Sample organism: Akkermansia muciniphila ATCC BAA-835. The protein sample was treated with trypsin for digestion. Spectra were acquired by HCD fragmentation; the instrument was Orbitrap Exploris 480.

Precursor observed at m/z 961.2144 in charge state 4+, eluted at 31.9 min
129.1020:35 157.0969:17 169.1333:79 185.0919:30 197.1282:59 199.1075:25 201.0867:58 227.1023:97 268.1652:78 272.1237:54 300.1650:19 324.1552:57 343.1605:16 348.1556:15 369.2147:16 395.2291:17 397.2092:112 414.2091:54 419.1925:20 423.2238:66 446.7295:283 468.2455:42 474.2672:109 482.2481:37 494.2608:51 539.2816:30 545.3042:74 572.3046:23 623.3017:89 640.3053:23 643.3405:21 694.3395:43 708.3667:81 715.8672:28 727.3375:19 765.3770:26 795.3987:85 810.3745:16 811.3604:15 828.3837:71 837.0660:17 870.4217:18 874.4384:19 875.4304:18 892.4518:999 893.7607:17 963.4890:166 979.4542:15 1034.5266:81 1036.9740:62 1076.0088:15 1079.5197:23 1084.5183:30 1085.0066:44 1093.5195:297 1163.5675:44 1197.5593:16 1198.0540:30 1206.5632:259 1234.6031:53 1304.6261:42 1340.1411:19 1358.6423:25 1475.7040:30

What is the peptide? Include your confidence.
GNKNPESTPSWMDVAKSQDIPEPVAEAAPSYAPTTR
How sure: 99%
Competing matches: none found

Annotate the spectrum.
{"892.4518": "y8", "1093.5195": "b20 2+", "446.7295": "y8 2+", "1206.5632": "b22 2+", "963.4890": "y9", "397.2092": "internal EPVA", "474.2672": "y4", "227.1023": "internal PE", "623.3017": "internal PEPVAE", "795.3987": "y7", "1034.5266": "y10", "708.3667": "y6", "169.1333": "internal PV-CO", "268.1652": "internal PVA", "545.3042": "y5", "828.3837": "b8", "423.2238": "internal PEPV", "1036.9740": "b19 2+", "197.1282": "internal PV", "201.0867": "internal AE", "324.1552": "internal PEP", "414.2091": "b4", "272.1237": "internal AEA", "1234.6031": "y12", "494.2608": "internal PEPVA", "1085.0066": "b20-NH3 2+", "1163.5675": "y11", "468.2455": "internal PVAEA", "1304.6261": "b24 2+", "482.2481": "y9 2+", "539.2816": "internal PVAEAA", "1475.7040": "b28 2+", "1198.0540": "b22-NH3 2+", "185.0919": "internal PS", "715.8672": "y14 2+", "199.1075": "internal TP", "640.3053": "b6", "419.1925": "internal APSY", "1340.1411": "b25 2+", "300.1650": "b3", "727.3375": "b7", "874.4384": "y8-H2O", "875.4304": "y8-NH3", "837.0660": "b23 3+", "157.0969": "internal PS-CO", "893.7607": "b25 3+", "343.1605": "internal AEAA", "1197.5593": "b22-H2O 2+", "810.3745": "b8-H2O", "811.3604": "b8-NH3", "979.4542": "b18 2+", "348.1556": "internal PSY"}

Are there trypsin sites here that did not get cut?
2, namely after K3 and K16.